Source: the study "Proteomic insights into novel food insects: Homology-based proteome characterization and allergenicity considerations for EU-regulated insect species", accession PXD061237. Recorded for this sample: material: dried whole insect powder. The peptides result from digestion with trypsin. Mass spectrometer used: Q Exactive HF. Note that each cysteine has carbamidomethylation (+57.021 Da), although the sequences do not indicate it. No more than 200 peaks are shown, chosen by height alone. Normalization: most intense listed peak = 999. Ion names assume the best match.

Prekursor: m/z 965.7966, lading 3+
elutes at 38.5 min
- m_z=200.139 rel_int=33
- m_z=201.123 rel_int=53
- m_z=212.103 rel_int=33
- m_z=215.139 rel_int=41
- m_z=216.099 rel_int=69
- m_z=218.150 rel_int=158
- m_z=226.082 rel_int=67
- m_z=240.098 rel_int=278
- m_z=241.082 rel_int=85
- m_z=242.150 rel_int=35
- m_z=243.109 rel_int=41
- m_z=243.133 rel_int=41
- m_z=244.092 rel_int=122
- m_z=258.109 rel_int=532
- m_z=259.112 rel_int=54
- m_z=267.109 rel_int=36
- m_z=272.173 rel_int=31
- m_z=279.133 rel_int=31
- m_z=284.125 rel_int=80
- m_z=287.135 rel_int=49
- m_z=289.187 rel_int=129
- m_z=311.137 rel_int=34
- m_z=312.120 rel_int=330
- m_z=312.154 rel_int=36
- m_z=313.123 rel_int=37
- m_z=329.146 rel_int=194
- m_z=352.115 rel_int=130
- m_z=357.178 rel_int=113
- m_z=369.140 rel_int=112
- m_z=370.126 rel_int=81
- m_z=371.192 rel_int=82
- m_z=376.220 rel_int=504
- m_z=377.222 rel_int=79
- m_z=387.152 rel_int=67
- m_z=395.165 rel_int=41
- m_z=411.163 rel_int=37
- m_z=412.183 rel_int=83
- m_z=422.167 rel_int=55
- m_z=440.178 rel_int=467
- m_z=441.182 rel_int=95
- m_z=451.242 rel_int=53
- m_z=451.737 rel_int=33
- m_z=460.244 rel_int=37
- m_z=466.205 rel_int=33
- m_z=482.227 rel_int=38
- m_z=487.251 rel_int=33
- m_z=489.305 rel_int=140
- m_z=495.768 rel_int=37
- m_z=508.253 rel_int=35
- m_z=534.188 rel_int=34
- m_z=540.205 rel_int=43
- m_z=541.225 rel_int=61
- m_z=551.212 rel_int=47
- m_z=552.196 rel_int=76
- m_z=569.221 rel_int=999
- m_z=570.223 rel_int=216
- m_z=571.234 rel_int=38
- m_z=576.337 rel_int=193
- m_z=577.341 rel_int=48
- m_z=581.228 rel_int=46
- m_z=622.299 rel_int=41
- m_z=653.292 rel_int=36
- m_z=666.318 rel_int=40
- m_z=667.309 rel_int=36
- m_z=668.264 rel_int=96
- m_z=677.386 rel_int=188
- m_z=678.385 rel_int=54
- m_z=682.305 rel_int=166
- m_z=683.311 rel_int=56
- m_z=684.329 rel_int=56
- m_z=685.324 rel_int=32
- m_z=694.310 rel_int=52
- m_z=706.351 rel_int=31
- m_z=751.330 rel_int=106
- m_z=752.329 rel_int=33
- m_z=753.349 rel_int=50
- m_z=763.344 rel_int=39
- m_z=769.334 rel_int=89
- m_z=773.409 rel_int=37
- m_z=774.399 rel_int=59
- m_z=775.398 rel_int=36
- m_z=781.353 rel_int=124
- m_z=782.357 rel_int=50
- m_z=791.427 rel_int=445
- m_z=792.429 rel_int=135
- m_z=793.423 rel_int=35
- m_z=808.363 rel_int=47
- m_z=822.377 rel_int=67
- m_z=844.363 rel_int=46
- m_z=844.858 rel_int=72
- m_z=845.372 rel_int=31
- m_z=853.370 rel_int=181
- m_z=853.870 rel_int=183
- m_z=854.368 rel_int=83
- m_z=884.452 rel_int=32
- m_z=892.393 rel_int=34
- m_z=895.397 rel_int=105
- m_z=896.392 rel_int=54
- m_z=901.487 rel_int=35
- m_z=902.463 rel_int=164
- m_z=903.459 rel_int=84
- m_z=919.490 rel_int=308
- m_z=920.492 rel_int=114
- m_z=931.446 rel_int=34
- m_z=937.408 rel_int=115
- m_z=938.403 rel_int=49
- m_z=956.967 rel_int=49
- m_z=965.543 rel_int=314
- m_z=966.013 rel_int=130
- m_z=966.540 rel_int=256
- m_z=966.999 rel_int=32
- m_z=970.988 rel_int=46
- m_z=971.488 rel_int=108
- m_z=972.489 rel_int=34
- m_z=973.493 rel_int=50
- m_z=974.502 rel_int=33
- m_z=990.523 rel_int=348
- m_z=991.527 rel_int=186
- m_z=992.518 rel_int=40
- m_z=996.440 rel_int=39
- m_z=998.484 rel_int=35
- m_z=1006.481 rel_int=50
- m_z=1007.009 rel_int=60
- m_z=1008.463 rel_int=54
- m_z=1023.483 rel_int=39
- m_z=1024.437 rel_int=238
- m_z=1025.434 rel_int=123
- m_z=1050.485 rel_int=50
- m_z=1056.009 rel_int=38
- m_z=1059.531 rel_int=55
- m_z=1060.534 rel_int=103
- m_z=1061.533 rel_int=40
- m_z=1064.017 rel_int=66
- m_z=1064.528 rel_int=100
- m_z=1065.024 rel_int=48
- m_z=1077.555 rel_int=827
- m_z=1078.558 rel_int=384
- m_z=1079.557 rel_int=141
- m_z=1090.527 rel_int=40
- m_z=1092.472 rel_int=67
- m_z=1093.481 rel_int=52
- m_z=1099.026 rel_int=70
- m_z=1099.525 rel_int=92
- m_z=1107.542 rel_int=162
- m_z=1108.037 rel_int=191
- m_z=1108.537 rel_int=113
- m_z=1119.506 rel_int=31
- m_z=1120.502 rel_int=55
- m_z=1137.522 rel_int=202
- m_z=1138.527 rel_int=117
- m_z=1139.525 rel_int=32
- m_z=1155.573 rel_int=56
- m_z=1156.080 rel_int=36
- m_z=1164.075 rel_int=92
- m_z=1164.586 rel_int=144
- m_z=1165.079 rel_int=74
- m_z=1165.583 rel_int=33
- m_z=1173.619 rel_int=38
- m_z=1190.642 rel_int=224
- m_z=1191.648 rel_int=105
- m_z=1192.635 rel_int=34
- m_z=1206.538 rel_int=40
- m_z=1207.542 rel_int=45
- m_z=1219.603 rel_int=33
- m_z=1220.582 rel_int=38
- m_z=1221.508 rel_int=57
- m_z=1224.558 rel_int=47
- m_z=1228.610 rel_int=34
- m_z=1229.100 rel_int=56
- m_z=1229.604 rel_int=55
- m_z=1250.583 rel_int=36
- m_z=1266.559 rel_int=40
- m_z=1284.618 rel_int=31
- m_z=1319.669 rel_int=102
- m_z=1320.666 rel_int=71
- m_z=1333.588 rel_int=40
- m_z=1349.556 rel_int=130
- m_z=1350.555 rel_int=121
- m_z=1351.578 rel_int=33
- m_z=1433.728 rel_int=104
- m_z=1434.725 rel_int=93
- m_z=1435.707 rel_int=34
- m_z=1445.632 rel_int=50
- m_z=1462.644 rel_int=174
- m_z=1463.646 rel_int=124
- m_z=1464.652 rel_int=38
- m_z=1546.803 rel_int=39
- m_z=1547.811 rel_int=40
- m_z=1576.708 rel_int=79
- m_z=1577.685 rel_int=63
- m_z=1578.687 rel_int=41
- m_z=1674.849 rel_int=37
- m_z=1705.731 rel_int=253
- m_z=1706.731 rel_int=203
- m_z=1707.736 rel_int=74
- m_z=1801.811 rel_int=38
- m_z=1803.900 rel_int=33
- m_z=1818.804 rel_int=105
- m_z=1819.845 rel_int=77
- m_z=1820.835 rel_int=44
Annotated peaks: y2 = 218.15; y3 = 289.19; y4 = 376.22; y5 = 489.31; y6 = 576.34; y7 = 677.39; y8 = 791.43; y9 = 919.49; y9++ = 460.24; y10 = 990.52; y10++ = 495.77; y11 = 1077.56; y12 = 1190.64; y13 = 1319.67; y14 = 1433.73; y15 = 1546.80; y16 = 1674.85; y17 = 1803.90; y17++ = 902.46; y18++ = 970.99; y20++ = 1064.02; y21++ = 1107.54; y22++ = 1164.08; y23++ = 1228.61; b3 = 312.12; b4 = 440.18; b5 = 569.22; b6 = 682.31; b7 = 769.33; b10 = 1092.47; b11 = 1221.51; b12 = 1349.56; b13 = 1462.64; b14 = 1576.71; b15 = 1705.73; b15++ = 853.37; b16 = 1818.80; y2-H2O = 200.14; y2-NH3 = 201.12; y8-H2O = 773.41; y8-NH3 = 774.40; y9-H2O = 901.49; y9-H2O++ = 451.24; y9-NH3++ = 451.74; y10-NH3 = 973.49; y10-NH3++ = 487.25; y11-H2O = 1059.53; y11-NH3 = 1060.53; y12-NH3 = 1173.62; y21-NH3++ = 1099.03; y22-NH3++ = 1155.57; y23-H2O++ = 1219.60; b4-H2O = 422.17; b5-H2O = 551.21; b5-NH3 = 552.20; b7-H2O = 751.33; b13-NH3 = 1445.63; b15-H2O++ = 844.36; b15-NH3++ = 844.86; b16-NH3 = 1801.81; a3 = 284.13; a4 = 412.18; a5 = 541.23; internal EL-CO = 215.14; internal NT = 216.10; internal NE-H2O = 226.08; internal EQ-H2O = 240.10; internal QL = 242.15; internal QN = 243.11; internal EL = 243.13; internal NE = 244.09; internal EQ = 258.11; internal HE = 267.11; internal SAQ = 287.14; internal AEQ-H2O = 311.14; internal AEQ = 329.15; internal LNE = 357.18; internal EQE-H2O = 369.14; internal QEL = 371.19; internal EQE = 387.15; internal HEQ = 395.17; internal SDAH = 411.16; internal AHEQ = 466.21; internal HEQL = 508.25; internal EQ iso1 = 259.11; b3 iso1 = 313.12; y4 iso1 = 377.22; b4 iso1 = 441.18; b5 iso1 = 570.22; y6 iso1 = 577.34; y7 iso1 = 678.39; b6 iso1 = 683.31; b7-H2O iso1 = 752.33; y8-NH3 iso1 = 775.40; y8 iso1 = 792.43; b15++ iso1 = 853.87; b15++ iso2 = 854.37; y9 iso1 = 920.49; y10-NH3 iso1 = 974.50; y10 iso1 = 991.53; y11-NH3 iso1 = 1061.53; y20++ iso1 = 1064.53; y20++ iso2 = 1065.02; y11 iso1 = 1078.56; y11 iso2 = 1079.56; b10 iso1 = 1093.48; y21-NH3++ iso1 = 1099.53; y21++ iso1 = 1108.04; y21++ iso2 = 1108.54; y22-NH3++ iso1 = 1156.08; y22++ iso1 = 1164.59; y22++ iso2 = 1165.08; y22++ iso3 = 1165.58; y12 iso1 = 1191.65; y13 iso1 = 1320.67; b12 iso1 = 1350.56; y14 iso1 = 1434.73; b13 iso1 = 1463.65; b13 iso2 = 1464.65; y15 iso1 = 1547.81; b15 iso1 = 1706.73; b15 iso2 = 1707.74
First choice: (pyro)-QAEQELSDAHEQLNELSAQNTSISAAK
ID confidence: 0.99
Modified residues: cyclisation to pyroglutamate on the N-terminus; Monoisotopic mass: 2894.3530 Da; Cleavages seen: 22 of 26; Precursor neutral mass: 2894.368 Da; Residues whose order the peaks leave open: Q1-E3, D8-A9, A26-K27